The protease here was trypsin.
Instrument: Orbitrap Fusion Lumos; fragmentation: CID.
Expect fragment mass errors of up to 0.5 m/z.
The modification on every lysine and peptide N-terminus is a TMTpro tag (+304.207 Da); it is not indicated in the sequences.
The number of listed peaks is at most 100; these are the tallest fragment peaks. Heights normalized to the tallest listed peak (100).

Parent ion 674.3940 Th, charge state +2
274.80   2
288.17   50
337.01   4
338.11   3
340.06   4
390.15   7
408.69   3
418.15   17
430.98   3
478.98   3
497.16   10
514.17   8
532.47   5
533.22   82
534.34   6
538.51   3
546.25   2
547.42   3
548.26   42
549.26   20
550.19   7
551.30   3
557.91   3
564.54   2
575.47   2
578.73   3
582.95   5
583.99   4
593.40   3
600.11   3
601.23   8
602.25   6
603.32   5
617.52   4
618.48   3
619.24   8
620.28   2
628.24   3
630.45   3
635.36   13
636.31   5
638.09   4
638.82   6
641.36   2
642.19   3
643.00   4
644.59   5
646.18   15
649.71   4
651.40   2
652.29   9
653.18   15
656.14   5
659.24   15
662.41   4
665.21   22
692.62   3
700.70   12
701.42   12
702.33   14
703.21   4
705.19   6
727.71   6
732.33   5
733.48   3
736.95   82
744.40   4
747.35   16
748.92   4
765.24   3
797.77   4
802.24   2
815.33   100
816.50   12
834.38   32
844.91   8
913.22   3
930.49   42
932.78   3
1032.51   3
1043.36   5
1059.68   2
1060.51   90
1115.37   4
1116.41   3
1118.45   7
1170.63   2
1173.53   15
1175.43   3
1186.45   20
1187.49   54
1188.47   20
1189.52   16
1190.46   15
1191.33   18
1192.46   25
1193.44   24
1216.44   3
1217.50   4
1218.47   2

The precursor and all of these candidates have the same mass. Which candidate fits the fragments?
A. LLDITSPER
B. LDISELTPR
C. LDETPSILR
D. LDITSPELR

Option D.

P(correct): 99%
Assignments:
288.17  y2+
514.17  y4+
601.23  y5+
702.33  y6+
815.33  y7+
930.49  y8+
418.15  b1+
533.22  b2+
646.18  b3+
747.35  b4+
834.38  b5+
1060.51  b7+
1173.53  b8+
497.16  y4-NH3+
628.24  b3-H2O+
390.15  a1+
1032.51  a7+
665.21  p-H2O++
534.34  b2+ iso1
703.21  y6+ iso1
816.50  y7+ iso1